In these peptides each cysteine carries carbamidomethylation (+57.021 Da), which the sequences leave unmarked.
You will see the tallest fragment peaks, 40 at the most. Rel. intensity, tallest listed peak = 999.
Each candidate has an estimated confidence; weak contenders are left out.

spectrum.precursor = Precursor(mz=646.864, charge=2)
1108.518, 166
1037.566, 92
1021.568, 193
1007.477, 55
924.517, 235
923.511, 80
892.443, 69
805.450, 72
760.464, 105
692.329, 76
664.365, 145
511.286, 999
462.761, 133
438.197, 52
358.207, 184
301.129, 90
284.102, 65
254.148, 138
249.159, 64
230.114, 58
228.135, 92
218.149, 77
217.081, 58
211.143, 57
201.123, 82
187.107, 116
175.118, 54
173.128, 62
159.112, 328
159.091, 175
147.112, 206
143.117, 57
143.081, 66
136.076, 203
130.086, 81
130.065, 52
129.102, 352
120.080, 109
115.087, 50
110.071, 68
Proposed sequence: AALNYINTTLAK 0.99
Backbone bonds with an ion: 6 of 11
Peak identities:
115.087  a2
129.102  y1-H2O
130.086  y1-NH3
136.076  Y immonium
143.081  b2
147.112  y1
201.123  y2-NH3
218.149  y2
760.464  y7
923.511  y8
1037.566  y9

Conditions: The sample was digested using trypsin.